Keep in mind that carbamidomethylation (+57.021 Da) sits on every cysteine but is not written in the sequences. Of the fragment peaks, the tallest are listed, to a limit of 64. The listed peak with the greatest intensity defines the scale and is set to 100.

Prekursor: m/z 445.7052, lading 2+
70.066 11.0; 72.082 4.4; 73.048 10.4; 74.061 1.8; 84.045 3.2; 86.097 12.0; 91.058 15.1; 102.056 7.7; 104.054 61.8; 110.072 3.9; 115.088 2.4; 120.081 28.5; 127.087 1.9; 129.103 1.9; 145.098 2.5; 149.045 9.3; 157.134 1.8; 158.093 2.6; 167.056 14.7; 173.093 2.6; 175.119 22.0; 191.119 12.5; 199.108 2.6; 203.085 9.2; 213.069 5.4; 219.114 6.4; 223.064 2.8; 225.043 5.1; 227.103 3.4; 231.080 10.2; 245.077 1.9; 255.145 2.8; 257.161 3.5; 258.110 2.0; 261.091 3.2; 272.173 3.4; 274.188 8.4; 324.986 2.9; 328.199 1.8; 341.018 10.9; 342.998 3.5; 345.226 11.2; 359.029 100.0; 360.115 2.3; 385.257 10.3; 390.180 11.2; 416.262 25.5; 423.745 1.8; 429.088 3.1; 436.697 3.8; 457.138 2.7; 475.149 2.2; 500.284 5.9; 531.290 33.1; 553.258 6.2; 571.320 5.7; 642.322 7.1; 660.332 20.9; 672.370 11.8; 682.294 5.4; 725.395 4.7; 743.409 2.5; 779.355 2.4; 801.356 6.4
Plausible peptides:
1. (fo)-AMEDAAVR - fairly confident, 85%
2. other - doubtful, 15%
Modified residues: formylation on the N-terminus; Chemical formula: C35H59N11O14S; Matched intensity: 41%; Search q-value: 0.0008; Protein match: Biotin carboxylase (SMACR_09567, A0A8S8ZG96); Residues: 336-343; Organism: Sordaria macrospora; Measured neutral mass: 889.396 Da; Residues whose order the peaks leave open: A1-M2
Annotated peaks: 175.119 y1 | 274.188 y2 | 345.226 y3 | 416.262 y4 | 531.290 y5 | 660.332 y6 | 231.080 b2 | 475.149 b4 | 158.093 y1-NH3 | 257.161 y2-NH3 | 328.199 y3-NH3 | 642.322 y6-H2O | 213.069 b2-H2O | 457.138 b4-H2O | 203.085 a2 | 436.697 precursor-H2O++ | 258.110 int(DAA) | 72.082 imm V | 84.045 imm E-H2O | 102.056 imm E | 104.054 imm M

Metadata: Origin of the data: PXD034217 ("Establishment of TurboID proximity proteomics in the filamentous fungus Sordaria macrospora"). Species of origin: Sordaria macrospora. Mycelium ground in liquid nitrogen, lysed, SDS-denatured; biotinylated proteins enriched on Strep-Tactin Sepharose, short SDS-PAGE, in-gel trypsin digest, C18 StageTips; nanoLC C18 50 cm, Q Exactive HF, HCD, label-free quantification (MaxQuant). Sample conditions: material: mycelium; medium: Sordaria Westergaard's medium with 50 nM biotin and 40 mg/L arginine; time: 4 days growth; treatment: biotin boost 10 µM, 30 min; extract: biotin affinity purification (Strep-Tactin). Digestion was done with trypsin. Acquired on Q Exactive HF. Peaks come from MaxQuant's processed lists, in which most multiply charged fragments are given as 1+.